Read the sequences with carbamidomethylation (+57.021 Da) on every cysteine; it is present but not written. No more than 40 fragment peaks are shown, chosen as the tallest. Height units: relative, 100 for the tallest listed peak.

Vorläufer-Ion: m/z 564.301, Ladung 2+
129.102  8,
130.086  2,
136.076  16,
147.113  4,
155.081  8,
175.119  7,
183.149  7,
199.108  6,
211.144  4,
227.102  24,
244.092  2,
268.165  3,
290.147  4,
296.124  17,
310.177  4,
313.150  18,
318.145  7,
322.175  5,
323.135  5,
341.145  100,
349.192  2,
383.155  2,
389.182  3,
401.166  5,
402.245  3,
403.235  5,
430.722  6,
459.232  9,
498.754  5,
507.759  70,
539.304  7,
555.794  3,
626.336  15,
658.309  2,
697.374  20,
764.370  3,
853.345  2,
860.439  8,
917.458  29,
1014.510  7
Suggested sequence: LPGYASHQVGV (prob. 90%)
Molecular formula: C51H78N14O15; Calculated mass: 1126.5771 Da; From protein: Nucleoside diphosphate-linked moiety X motif 6 (NUDT6, P53370); Protein positions: 136-146; Organism: Homo sapiens; Observed mass: 1126.587 Da
Ion assignments:
129.102  8 = none,
130.086  2 = none,
136.076  16 = imm(Y),
147.113  4 = none,
155.081  8 = none,
175.119  7 = none,
183.149  7 = a2,
199.108  6 = none,
211.144  4 = b2,
227.102  24 = none,
244.092  2 = none,
268.165  3 = b3,
290.147  4 = none,
296.124  17 = none,
310.177  4 = none,
313.150  18 = none,
318.145  7 = none,
322.175  5 = none,
323.135  5 = none,
341.145  100 = none,
349.192  2 = y7++,
383.155  2 = none,
389.182  3 = none,
401.166  5 = none,
402.245  3 = y4,
403.235  5 = none,
430.722  6 = y8++,
459.232  9 = y9++,
498.754  5 = y10-H2O++,
507.759  70 = y10++,
539.304  7 = y5,
555.794  3 = precursor-NH3++,
626.336  15 = y6,
658.309  2 = none,
697.374  20 = y7,
764.370  3 = none,
853.345  2 = none,
860.439  8 = y8,
917.458  29 = y9,
1014.510  7 = y10

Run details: The analysed material came from Homo sapiens. Peptide fragmentation: HCD.